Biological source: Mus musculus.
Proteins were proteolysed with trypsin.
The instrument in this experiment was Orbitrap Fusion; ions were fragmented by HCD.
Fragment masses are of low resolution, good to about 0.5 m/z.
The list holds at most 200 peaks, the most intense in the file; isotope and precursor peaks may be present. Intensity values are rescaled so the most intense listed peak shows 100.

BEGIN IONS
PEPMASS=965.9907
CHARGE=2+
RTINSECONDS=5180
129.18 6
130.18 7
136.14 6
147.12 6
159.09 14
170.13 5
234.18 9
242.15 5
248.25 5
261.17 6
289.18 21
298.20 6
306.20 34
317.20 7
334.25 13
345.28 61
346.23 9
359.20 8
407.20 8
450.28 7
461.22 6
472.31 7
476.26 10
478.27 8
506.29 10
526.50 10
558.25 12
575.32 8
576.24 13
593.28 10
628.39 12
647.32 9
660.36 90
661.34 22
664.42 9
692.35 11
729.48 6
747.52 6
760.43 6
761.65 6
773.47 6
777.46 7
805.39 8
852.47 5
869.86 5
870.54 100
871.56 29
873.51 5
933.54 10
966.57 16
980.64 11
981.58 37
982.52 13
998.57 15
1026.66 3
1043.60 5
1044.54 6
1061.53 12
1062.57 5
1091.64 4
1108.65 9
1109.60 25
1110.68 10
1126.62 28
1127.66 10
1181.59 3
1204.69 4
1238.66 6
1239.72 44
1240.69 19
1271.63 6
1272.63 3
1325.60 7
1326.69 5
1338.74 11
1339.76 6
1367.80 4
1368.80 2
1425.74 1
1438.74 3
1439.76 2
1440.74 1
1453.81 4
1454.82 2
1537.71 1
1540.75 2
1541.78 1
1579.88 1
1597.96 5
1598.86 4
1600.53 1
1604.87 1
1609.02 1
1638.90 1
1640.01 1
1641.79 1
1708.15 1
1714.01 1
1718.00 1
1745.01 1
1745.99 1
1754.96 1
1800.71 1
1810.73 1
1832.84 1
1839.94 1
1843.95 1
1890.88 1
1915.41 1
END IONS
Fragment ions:
ion	m/z
y1 +K	147.12
y2 +T	248.25
y3 +P	345.28
y4 +M	476.26
y6 +PS	660.36
y7 +L	773.47
y8 +P	870.54
y9 +Q	998.57
y10 +Q	1126.62
y11 +L	1239.72
y12 +V	1338.74
y13 +D	1453.81
y15 +GS	1597.96
b2 +WF	334.25
b4 +GS	478.27
b5 +D	593.28
b6 +V	692.35
b7 +L	805.39
b8 +Q	933.54
b9 +Q	1061.53
b11 +PL	1271.63
y1-H2O	129.18
y1-NH3	130.18
y8-H2O	852.47
y9-H2O	980.64
y9-NH3	981.58
y10-H2O	1108.65
y10-NH3	1109.60
y15-H2O	1579.88
b2-NH3	317.20
b4-NH3	461.22
b5-H2O	575.32
b5-NH3	576.24
b9-H2O	1043.60
b9-NH3	1044.54
b13-NH3	1438.74
a2	306.20
a4	450.28
a6	664.42
a7	777.46
y6 isotope	661.34
y8 isotope	871.56
y9-NH3 isotope	982.52
b9 isotope	1062.57
y10-NH3 isotope	1110.68
y10 isotope	1127.66
y11 isotope	1240.69
b11 isotope	1272.63
y12 isotope	1339.76
b13-NH3 isotope	1439.76
y13 isotope	1454.82
y15 isotope	1598.86
Candidate: WFGSDVLQQPLPSMPTK
P(correct): 0.99
Close rivals: none close
Modifications: none
Calculated mass: 1929.9659 Da
Precursor error: +0.5 ppm
Share of listed intensity explained: 76%
Backbone bonds with an ion: 13 of 16
Species: Mus musculus
Measured neutral mass: 1929.967 Da
Residues whose order the peaks leave open: W1-F2, G3-S4, P12-S13